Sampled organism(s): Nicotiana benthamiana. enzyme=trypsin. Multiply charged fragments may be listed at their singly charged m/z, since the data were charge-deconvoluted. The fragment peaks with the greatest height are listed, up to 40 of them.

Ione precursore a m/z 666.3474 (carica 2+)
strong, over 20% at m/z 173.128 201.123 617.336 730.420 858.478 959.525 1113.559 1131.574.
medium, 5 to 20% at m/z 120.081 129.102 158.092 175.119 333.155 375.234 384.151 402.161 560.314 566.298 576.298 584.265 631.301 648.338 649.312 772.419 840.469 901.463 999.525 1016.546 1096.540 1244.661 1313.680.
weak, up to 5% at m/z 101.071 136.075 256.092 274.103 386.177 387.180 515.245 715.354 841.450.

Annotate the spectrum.
175.119: y1 | 375.234: y3 | 560.314: y5 | 617.336: y6 | 730.420: y7 | 858.478: y8 | 959.525: y9 | 1016.546: y10 | 1131.574: y11 | 1244.661: y12 | 201.123: b2 | 158.092: y1-NH3 | 840.469: y8-H2O | 841.450: y8-NH3 | 999.525: y10-NH3 | 1113.559: y11-H2O | 584.265: b6-H2O | 173.128: a2 | 256.092: internal N[Deamidated]GT-H2O | 274.103: internal N[Deamidated]GT | 402.161: internal N[Deamidated]GTQ | 101.071: immonium Q

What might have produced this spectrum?
SLN[Deamidated]GTQLGGQSIR (prob. 0.99)

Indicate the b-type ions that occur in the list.
b2.

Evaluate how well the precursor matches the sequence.
The calculated m/z equals 666.3493; accordingly, the error equals -2.9 ppm.